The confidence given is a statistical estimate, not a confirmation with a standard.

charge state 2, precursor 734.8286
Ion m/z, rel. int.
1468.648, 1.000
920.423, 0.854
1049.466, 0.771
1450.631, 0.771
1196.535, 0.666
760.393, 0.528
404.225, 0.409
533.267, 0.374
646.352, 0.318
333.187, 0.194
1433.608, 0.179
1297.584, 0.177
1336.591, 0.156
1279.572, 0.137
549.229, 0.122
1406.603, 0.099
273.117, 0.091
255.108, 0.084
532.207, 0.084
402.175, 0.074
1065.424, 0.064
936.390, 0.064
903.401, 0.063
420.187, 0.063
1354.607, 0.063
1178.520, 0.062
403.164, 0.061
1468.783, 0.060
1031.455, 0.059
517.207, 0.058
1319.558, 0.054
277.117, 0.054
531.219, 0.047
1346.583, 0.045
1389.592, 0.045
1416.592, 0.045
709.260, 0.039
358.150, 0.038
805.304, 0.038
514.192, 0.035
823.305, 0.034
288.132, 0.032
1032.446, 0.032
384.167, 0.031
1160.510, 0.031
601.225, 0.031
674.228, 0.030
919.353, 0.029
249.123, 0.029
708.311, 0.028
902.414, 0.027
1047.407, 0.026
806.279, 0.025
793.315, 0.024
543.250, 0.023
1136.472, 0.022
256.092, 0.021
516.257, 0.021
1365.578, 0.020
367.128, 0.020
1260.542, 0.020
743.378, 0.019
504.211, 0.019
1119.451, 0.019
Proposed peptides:
1. NGTFEC(cam)NLEAGTR - 0.99
Molecular formula: C59H93N19O23S
Theoretical neutral mass: 1467.6412 Da
Precursor mass error: +1.0 ppm
Explained intensity: 79%
Backbone bonds with an ion: 10 of 12
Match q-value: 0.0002
Protein: L-threonine 3-dehydrogenase, mitochondrial (Tdh, Q8K3F7)
Position in protein: 250-262
Taxon: Mus musculus
Neutral mass: 1467.643 Da
Stretches of unproven order: G11-R13
Matched peaks:
1468.65,prec
920.42,y8
1049.47,y9
1196.54,y10
760.39,y7
404.23,y4
533.27,y5
646.35,y6
333.19,y3
1297.58,y11
1336.59,y12-H2O
1279.57,y11-H2O
549.23,b5
273.12,b3
255.11,b3-H2O
532.21,b5-NH3
402.18,b4-H2O
1065.42,b9
936.39,b8
903.40,y8-NH3
420.19,b4
1354.61,y12
1178.52,y10-H2O
403.16,b4-NH3
1031.46,y9-H2O
517.21,int. EC(cam)NL
277.12,int. FE
531.22,b5-H2O
709.26,b6
823.31,b7
1032.45,y9-NH3
919.35,b8-NH3
249.12,int. TF
902.41,y8-H2O
806.28,b7-NH3
1136.47,b10
256.09,b3-NH3

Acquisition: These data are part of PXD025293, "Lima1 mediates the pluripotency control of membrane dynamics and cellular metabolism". The material is from Mus musculus. Experimental condition: treatment: proximity-dependent biotinylation of Lima1 interactors; extract: anti-biotin antibody enrichment of biotinylated peptides. Protease for the digest: trypsin. Acquisition instrument: timsTOF Pro. Fragments with a clear isotope pattern were recalculated as singly charged ions.